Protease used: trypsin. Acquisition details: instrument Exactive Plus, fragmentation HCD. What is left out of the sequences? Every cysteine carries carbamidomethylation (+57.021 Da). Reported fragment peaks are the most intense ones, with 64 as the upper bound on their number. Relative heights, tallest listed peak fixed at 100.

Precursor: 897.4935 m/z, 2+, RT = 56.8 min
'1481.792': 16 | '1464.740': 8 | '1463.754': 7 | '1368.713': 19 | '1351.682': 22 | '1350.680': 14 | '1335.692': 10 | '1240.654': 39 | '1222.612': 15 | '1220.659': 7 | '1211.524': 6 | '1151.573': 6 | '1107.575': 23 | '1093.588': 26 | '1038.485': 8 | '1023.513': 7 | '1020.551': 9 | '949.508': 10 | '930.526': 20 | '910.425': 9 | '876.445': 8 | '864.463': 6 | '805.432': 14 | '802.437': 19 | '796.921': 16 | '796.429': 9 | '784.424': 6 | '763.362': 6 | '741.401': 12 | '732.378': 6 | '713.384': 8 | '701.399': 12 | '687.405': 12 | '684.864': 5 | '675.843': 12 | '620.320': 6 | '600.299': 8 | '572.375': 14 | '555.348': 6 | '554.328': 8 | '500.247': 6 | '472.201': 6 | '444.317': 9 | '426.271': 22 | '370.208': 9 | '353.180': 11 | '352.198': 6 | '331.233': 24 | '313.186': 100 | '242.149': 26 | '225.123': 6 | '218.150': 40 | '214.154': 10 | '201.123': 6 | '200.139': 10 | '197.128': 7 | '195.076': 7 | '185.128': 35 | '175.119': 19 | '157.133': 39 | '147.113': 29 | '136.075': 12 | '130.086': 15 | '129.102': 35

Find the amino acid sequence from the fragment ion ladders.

Precursor neutral mass is 1792.972 Da (m/z 897.4935, charge state 2+).

y series | from C-terminus | start H2O + H+ (19.018):
y1 147.113: +128.095 = K
y2 218.150: +71.037 = A
y3 331.233: +113.083 = L/I
y4 444.317: +113.084 = L/I
y5 572.375: +128.058 = Q
y6 687.405: +115.030 = D
y7 802.437: +115.032 = D
y8 930.526: +128.089 = K
y9 1093.588: +163.062 = Y
y10 1240.654: +147.066 = F
y11 1368.713: +128.059 = Q
y12 1481.792: +113.079 = L/I
From: last y ion; to: whole peptide (MH+); difference: 312.19 = tentatively R + R

The b series is read from the N-terminus and starts from a proton (1.007):
b2 185.128: +184.121 = maybe A + L/I; order not shown
b3 313.186: +128.058 = Q
b4 426.271: +113.085 = L/I
b5 554.328: +128.057 = Q
b6 701.399: +147.071 = F
b7 864.463: +163.064 = Y
b9 1107.575: +243.112 = maybe D + K, or G + W; order not shown
b10 1222.612: +115.037 = D
b11 1350.680: +128.068 = Q
b12 1463.754: +113.074 = L/I
From the final b ion to the full peptide (MH+, water subtracted): 312.22 = tentatively R + R

That gives (184.121 Da)QLQFYKDDQLLAK; these steps do not settle the rest. L = Leu or Ile.

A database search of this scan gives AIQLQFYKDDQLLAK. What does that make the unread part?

The gap of 184.121 is AI, calculated 184.121.
Calculated mass 1792.972 Da; observed 1792.972 Da.

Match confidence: very high, 99%
Fragment ions:
m/z 147.113: y1
m/z 218.150: y2
m/z 331.233: y3
m/z 444.317: y4
m/z 572.375: y5
m/z 687.405: y6
m/z 802.437: y7
m/z 930.526: y8
m/z 1093.588: y9
m/z 1240.654: y10
m/z 1368.713: y11
m/z 684.864: y11 2+
m/z 1481.792: y12
m/z 741.401: y12 2+
m/z 805.432: y13 2+
m/z 185.128: b2
m/z 313.186: b3
m/z 426.271: b4
m/z 554.328: b5
m/z 701.399: b6
m/z 864.463: b7
m/z 1107.575: b9
m/z 1222.612: b10
m/z 1350.680: b11
m/z 675.843: b11 2+
m/z 1463.754: b12
m/z 732.378: b12 2+
m/z 129.102: y1-H2O
m/z 130.086: y1-NH3
m/z 200.139: y2-H2O
m/z 201.123: y2-NH3
m/z 555.348: y5-NH3
m/z 784.424: y7-H2O
m/z 1351.682: y11-NH3
m/z 796.429: y13-H2O 2+
m/z 796.921: y13-NH3 2+
m/z 157.133: a2
m/z 214.154: int IQ-CO
m/z 242.149: int IQ
m/z 370.208: int QLQ
m/z 472.201: int DDQL
m/z 136.075: Y immonium
Likely also present: GGGSAEDLSAFNTELVAR, charge 2, m/z 897.44; its peaks: y1 175.119, y8 949.508, y9 1020.551, y11 1220.659, y12 1335.692, y13 1464.740